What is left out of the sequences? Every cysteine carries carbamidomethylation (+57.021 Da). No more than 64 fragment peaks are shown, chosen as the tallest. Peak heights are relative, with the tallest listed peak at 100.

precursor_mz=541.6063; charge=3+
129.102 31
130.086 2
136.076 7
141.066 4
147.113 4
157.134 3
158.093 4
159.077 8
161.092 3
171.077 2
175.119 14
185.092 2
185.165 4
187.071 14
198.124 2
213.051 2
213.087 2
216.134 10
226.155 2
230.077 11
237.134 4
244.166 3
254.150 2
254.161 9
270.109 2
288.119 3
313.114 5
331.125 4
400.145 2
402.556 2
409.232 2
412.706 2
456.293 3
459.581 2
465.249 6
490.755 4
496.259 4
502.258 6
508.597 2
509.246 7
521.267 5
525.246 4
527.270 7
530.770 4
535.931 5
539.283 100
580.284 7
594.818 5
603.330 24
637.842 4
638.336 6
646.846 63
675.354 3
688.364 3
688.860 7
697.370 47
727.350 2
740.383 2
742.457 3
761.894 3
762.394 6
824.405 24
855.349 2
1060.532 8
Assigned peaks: 175.119 y1 | 509.246 y5 | 580.284 y6 | 727.350 y7 | 824.405 y8 | 412.706 y8++ | 490.755 y9++ | 539.283 y10++ | 603.330 y11++ | 646.846 y12++ | 697.370 y13++ | 465.249 y13+++ | 761.894 y14++ | 230.077 b2 | 331.125 b3 | 158.093 y1-NH3 | 1060.532 y10-NH3 | 530.770 y10-NH3++ | 594.818 y11-NH3++ | 637.842 y12-H2O++ | 638.336 y12-NH3++ | 688.364 y13-H2O++ | 688.860 y13-NH3++ | 313.114 b3-H2O | 400.145 b4-H2O | 535.931 p-NH3+++ | 198.124 int(SK-H2O) | 216.134 int(SK) | 226.155 int(KP) | 254.161 int(PR) | 136.076 imm(Y) | 762.394 y14++ 13C
Top candidate: [Carbamyl]-GETSKPRPFAGGGYR, confident, 99%
Calculated monoisotopic mass: 1621.7961 Da; Protein's organism: Homo sapiens; Precursor neutral mass: 1621.797 Da; Order taken from the database: G11-Y14

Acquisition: Derived from Homo sapiens. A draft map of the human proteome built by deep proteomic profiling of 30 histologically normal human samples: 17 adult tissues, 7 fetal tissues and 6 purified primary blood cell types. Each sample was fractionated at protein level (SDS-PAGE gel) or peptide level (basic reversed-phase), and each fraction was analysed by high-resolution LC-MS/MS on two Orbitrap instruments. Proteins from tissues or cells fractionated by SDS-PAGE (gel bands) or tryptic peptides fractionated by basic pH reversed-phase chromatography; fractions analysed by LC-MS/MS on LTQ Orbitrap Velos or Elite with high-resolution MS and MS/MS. Conditions of this sample: clinical group: histologically normal; time: adult; material: CD4+ T cells; extract: basic reversed-phase peptide fractionation; method: basic reversed-phase fractionation, LTQ Orbitrap Elite; fraction: 17. Fragmentation used: HCD.